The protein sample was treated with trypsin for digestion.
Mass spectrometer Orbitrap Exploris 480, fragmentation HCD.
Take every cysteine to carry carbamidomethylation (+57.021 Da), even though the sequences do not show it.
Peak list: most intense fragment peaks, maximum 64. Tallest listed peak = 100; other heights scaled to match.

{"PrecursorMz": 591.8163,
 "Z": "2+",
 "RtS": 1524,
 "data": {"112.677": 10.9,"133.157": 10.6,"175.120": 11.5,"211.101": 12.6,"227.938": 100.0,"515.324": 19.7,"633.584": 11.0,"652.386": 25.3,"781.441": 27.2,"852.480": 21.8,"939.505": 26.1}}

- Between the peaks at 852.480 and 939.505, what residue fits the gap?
  The gap equals 87.025 and corresponds to serine (S), which has a residue mass of 87.032.

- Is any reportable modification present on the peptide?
  No reportable modification.

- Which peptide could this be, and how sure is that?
  GSVSAEHGLGLR
P(correct): 0.99
Also possible: nothing close

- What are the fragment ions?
  175.120,y1
515.324,y5
652.386,y6
781.441,y7
852.480,y8
939.505,y9

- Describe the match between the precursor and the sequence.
  Compared with the calculated m/z (591.8149), the error amounts to +2.3 ppm.

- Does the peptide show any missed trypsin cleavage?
  No missed cleavages.

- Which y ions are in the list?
  y1, y5, y6, y7, y8 and y9.

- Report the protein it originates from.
  D-2-hydroxyglutarate dehydrogenase, mitochondrial (D2hgdh, A0AAX6S3A4, Heterocephalus glaber), residues 519 to 530; the same sequence is also encoded elsewhere (other genes: 1).